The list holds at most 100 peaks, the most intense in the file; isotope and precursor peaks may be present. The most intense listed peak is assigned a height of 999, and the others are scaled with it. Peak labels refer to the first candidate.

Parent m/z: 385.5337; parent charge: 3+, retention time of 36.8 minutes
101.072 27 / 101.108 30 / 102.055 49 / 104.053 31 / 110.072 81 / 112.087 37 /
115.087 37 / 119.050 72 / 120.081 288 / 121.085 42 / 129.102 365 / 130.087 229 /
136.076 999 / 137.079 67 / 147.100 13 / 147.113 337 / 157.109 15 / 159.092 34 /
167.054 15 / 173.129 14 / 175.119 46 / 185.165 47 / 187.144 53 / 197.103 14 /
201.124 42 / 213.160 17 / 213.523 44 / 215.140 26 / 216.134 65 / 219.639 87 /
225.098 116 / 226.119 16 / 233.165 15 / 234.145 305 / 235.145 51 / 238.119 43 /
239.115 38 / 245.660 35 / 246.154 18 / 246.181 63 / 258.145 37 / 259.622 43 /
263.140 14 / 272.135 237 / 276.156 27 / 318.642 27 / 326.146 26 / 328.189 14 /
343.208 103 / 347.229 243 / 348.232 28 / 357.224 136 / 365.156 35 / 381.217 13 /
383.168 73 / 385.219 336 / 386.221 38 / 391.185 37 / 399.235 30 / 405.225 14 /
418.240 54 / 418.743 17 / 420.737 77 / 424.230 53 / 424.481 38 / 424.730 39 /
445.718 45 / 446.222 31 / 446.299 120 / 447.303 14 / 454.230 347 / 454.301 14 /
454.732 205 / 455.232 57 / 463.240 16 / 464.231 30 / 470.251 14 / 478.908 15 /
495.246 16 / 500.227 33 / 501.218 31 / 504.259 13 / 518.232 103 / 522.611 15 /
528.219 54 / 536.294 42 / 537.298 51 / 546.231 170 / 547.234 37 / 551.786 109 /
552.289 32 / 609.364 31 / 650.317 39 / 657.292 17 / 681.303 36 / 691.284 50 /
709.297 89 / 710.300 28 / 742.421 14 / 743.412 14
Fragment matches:
147.113: y1
234.145: y2
347.229: y3
446.299: y4
609.364: y5
225.098: b2
326.146: b3
383.168: b4
546.231: b5
709.297: b6
129.102: y1-H2O
130.087: y1-NH3
216.134: y2-H2O
215.140: y4-NH3++
365.156: b4-H2O
528.219: b5-H2O
691.284: b6-H2O
197.103: a2
518.232: a5
681.303: a6
173.129: internal LS-CO
185.165: internal VL-CO
201.124: internal LS
213.160: internal VL
235.145: internal YV-CO
239.115: internal HT
263.140: internal YV
101.108: imm K
110.072: imm H
136.076: imm Y
137.079: imm Y isotope
348.232: y3 isotope
447.303: y4 isotope
547.234: b5 isotope
710.300: b6 isotope
Best candidate: SHTGYYVLSK
Match probability: 99%
Alternative assignments: none
Mods: none
Theoretical neutral mass: 1153.5768 Da
Precursor error: +2.2 ppm
Matched intensity: 52%
Bond coverage: 8 of 9
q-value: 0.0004
From protein: A-type potassium channel modulatory protein DPP6 (Dpp6, Q9Z218)
Protein positions: 153-162
Organism: Mus musculus
Specificity: one end was not made by the enzyme

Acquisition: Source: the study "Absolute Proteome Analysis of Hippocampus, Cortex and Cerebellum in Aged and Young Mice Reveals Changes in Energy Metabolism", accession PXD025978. The sample material stems from Mus musculus. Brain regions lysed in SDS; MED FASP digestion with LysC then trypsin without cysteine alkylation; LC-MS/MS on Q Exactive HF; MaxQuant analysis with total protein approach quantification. Sample details: strain: C57BL/10J; extract: SDS lysate, MED FASP LysC and trypsin digest. The sample was digested using trypsin. The mass spectrometer used was Q Exactive HF, with HCD as the fragmentation method.